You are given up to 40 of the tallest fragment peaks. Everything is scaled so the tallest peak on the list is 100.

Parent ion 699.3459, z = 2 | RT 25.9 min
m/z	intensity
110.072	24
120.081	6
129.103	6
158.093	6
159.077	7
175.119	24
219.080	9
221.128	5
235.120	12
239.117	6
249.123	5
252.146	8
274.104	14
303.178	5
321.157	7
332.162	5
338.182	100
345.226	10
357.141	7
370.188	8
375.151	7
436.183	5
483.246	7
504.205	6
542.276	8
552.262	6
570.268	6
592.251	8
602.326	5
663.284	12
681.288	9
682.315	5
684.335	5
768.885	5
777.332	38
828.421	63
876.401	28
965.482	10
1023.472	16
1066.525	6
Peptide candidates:
- SMLTHPEAADAVR (prob. 99%)
Modified residues: none
Monoisotopic mass: 1396.6769 Da
Share of listed intensity explained: 36%
Cleavages seen: 7 of 12
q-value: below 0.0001
Protein: TetR-family transcriptional regulator (FRAAL0621, Q0RT08)
Neutral mass: 1396.677 Da
Peak assignments:
mz,ion
110.072,immonium H
158.093,y1-NH3
175.119,y1
219.080,b2
332.162,b3
345.226,y3
483.246,y9++
542.276,a5
552.262,b5-H2O
570.268,b5
602.326,y6
828.421,y8
965.482,y9
1066.525,y10

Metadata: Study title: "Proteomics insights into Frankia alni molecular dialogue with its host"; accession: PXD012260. Biological source: Frankia alni ACN14a. Recorded for this sample: strain: ACN14a. Cleavage enzyme: trypsin. The mass spectrometer used for acquisition was Q Exactive.